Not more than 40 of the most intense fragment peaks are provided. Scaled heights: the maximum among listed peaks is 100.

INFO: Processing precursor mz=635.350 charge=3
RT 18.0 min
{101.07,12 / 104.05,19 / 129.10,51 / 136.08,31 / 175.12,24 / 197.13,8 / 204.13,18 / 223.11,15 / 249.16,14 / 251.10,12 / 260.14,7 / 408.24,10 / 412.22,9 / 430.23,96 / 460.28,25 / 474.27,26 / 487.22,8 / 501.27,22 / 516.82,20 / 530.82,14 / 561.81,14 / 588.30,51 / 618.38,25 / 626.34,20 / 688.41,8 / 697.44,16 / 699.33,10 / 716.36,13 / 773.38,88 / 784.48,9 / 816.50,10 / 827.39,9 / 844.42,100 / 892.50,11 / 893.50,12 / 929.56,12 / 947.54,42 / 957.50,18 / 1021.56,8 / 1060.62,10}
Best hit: MKKPVISYIAGQSAPEGK
Assignment confidence: 0.99
Not ruled out: nothing close
Chemical formula: C85H142N22O25S | Bonds covered: 11 of 17 | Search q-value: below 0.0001 | Taxon: Methanococcus maripaludis | Neutral mass: 1903.028 Da | Residues the ladder does not order: M1-K2, K3-I6, P15-E16, G17-K18
Peaks accounted for: {"imm. Q": 101.07, "imm. M": 104.05, "y1-H2O": 129.10, "imm. Y": 136.08, "int. PV": 197.13, "y2": 204.13, "int. SY-CO": 223.11, "int. SY": 251.10, "b2": 260.14, "y4-H2O": 412.22, "y4": 430.23, "b8++": 474.27, "y5": 501.27, "b9++": 530.82, "y6": 588.30, "b6": 697.44, "y7-NH3": 699.33, "y7": 716.36, "y8": 773.38, "b7": 784.48, "y9-NH3": 827.39, "y9": 844.42, "b8": 947.54, "y10": 957.50, "b9": 1060.62}

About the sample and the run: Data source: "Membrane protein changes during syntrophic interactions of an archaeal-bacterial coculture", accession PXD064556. The study covers Nitratidesulfovibrio vulgaris str. Hildenborough and Methanococcus maripaludis S2. Recorded for this sample: treatment: monoculture; material: whole cells; medium: CCMA medium, anaerobic, 37 °C; time: stationary phase. Proteins were cut into peptides with trypsin. Spectra were acquired by HCD fragmentation; the instrument was Orbitrap Exploris 480.